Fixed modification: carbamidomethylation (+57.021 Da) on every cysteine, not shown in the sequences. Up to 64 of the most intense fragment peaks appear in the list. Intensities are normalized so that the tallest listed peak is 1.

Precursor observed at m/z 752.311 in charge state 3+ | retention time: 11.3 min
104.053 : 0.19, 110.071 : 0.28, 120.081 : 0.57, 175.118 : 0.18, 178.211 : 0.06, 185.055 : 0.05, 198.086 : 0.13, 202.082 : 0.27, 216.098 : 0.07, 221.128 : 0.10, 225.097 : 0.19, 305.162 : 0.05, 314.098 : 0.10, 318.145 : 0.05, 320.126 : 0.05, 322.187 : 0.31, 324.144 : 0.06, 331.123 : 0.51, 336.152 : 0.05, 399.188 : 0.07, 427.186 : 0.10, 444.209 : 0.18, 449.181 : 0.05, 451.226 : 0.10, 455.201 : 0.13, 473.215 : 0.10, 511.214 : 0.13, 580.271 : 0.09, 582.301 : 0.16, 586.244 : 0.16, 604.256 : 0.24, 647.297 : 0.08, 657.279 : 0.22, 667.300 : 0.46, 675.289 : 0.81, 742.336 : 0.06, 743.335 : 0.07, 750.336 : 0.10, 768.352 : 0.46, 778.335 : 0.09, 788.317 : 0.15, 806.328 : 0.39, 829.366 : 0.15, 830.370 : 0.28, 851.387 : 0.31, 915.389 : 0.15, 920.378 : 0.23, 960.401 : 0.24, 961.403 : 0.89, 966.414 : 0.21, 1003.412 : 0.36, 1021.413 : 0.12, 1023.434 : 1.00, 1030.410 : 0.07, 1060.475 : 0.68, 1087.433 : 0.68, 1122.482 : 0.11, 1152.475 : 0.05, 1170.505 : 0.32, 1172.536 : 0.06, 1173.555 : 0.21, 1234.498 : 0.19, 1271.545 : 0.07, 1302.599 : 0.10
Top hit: HSFTMAM[Oxidation]NAFGEM[Oxidation]TSEEFR (99%)
PTMs: oxidation on M7 and oxidation on M13; Calculated mass: 2253.9129 Da; Intensity explained: 37%; Bonds covered: 11 of 18; Residues the ladder does not order: H1-S2, F3-T4, M7-E12
Assigned peaks: [(104.053, "Imm-M"), (110.071, "Imm-H"), (120.081, "Imm-F"), (175.118, "y1"), (225.097, "b2"), (305.162, "y2-NH3"), (318.145, "internal SFT-H2O"), (322.187, "y2"), (336.152, "internal SFT"), (451.226, "y3"), (455.201, "b4-H2O"), (473.215, "b4"), (580.271, "y4"), (586.244, "b5-H2O"), (604.256, "b5"), (647.297, "a6"), (657.279, "b6-H2O"), (667.300, "y5"), (675.289, "b6"), (750.336, "y6-H2O"), (768.352, "y6"), (851.387, "y7-CH4SO"), (915.389, "y7")]

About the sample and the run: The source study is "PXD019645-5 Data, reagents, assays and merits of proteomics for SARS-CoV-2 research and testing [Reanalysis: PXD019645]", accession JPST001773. The sample was digested using trypsin. Acquisition instrument: Orbitrap Fusion Lumos.